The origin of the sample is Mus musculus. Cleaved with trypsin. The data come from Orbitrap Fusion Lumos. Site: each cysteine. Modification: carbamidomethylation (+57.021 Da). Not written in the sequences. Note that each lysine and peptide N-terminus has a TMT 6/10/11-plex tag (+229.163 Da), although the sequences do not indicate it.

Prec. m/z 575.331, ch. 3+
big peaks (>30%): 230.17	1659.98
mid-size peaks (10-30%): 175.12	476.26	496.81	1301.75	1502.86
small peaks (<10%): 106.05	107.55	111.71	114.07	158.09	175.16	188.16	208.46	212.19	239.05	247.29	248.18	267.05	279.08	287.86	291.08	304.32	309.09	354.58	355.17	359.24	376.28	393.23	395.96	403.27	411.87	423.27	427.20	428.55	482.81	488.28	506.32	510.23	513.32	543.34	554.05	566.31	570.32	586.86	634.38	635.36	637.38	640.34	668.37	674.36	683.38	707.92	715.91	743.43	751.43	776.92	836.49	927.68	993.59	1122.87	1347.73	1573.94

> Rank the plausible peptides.
YLEKPM(ox)EIAR (prob. 0.99)

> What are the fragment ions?
- 158.09: y(1)-NH3
- 175.12: y(1)
- 230.17: cleaved tag
- 359.24: y(3)
- 393.23: b(1)
- 488.28: y(4)
- 496.81: b(4)(2+)
- 506.32: b(2)
- 635.36: b(3)
- 668.37: y(6)-CH4SO
- 683.38: b(7)(2+)
- 1301.75: b(7)-CH4SO
- 1347.73: b(7)-H2O

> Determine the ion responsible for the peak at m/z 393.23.
The ion b(1) accounts for m/z 393.23: the first residue (Y), charge 1+.

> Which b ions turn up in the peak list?
b1, b2, b3, b4 and b7.

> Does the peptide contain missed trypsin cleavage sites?
No missed cleavages.